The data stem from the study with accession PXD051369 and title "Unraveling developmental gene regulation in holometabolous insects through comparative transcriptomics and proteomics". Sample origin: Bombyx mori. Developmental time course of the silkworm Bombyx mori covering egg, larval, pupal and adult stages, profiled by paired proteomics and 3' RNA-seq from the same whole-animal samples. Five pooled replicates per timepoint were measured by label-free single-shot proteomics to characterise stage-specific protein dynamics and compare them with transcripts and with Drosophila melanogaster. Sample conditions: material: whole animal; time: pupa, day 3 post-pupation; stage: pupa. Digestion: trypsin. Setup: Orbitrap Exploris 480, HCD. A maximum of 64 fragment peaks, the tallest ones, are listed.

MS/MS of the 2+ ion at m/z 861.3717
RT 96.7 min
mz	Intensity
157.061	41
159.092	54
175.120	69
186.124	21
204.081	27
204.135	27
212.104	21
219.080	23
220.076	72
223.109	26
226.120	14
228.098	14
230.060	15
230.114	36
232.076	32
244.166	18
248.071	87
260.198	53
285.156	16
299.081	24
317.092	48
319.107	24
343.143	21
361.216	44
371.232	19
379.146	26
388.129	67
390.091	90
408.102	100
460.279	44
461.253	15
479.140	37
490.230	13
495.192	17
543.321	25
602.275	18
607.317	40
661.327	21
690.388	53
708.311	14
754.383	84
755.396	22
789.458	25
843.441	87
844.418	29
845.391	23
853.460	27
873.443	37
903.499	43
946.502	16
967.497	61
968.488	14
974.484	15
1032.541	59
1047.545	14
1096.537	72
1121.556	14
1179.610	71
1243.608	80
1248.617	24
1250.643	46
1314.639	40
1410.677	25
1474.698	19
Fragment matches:
a(2) 220.076
b(2)-H2O 230.060
b(2) 248.071
y(2) 260.198
internal-SC(+57.02)A 319.107
y(3)-H2O 371.232
internal-C(+57.02)AF 379.146
b(3)-H2O 390.091
b(3) 408.102
y(4) 460.279
b(4) 479.140
internal-FENV 490.230
internal-FM(+15.99)AE 495.192
y(5) 607.317
y(6)-CH4SO 690.388
y(6) 754.383
y(7)-CH4SO 789.458
y(7) 853.460
y(8)-CH4SO 903.499
y(8) 967.497
y(9)-CH4SO 1032.541
y(9) 1096.537
y(10)-CH4SO 1179.610
y(10) 1243.608
y(11)-CH4SO 1250.643
y(11) 1314.639
y(12)-CH4SO 1410.677
Putative peptide: C(+57.02)SC(+57.02)AFENVFM(+15.99)AELK (prob. 99%)
Mods: carbamidomethylation on C1, carbamidomethylation on C3 and oxidation on M10
Formula: C73H112N18O24S3
Monoisotopic mass: 1720.7259 Da
Bonds covered: 10 of 13
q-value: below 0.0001
Protein: EndoU domain-containing protein (101740108, A0A8R2APU2)
Residues: 223-236
Order taken from the database: C1-S2, A11-E12, L13-K14